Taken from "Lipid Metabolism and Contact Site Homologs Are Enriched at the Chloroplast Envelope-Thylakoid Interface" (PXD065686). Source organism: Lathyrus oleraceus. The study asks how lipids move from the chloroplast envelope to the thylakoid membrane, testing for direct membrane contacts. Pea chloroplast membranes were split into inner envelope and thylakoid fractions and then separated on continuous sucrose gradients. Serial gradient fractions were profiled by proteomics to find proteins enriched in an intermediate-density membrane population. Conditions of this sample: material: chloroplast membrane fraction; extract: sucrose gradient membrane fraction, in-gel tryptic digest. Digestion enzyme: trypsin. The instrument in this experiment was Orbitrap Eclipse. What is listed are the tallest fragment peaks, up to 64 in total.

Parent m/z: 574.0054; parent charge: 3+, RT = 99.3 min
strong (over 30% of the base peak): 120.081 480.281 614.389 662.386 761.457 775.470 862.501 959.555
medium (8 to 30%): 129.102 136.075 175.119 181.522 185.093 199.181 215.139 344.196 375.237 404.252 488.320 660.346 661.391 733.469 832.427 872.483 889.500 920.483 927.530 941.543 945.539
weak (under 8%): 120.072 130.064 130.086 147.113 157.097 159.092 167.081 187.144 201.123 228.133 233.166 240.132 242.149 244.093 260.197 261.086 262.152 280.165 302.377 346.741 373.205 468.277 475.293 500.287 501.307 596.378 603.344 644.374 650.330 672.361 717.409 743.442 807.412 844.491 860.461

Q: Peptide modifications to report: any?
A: None.

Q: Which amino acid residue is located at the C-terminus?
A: Arginine (R).

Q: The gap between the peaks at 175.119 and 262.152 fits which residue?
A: The residue mass of serine (S) is 87.032, which matches the gap of 87.033.

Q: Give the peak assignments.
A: 175.119 y1+ +R, 262.152 y2+ +S, 375.237 y3+ +L, 488.320 y4+ +L, 662.386 y6+ +SS, 775.470 y7+ +L, 862.501 y8+ +S, 959.555 y9+ +P, 480.281 y9++, 501.307 b5+, 614.389 b6+ +L, 761.457 b7+ +F, 945.539 b9+ +PS, 644.374 y6-H2O+, 844.491 y8-H2O+, 941.543 y9-H2O+, 242.149 b5-H2O++, 596.378 b6-H2O+, 743.442 b7-H2O+, 927.530 b9-H2O+, 157.097 int(PS-CO), 167.081 int(PS-H2O), 185.093 int(PS), 201.123 int(SL), 120.081 F immonium

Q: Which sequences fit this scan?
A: KLASTLFPSLSSLLSR
Confidence: secure, 99%
Likely also present: ITFLQVQDISGLGSLK [z=3] - 147.113 y1+, 215.139 b2+, 260.197 y2+, 404.252 y4+, 475.293 b4+, 661.391 y7+, 889.500 y9+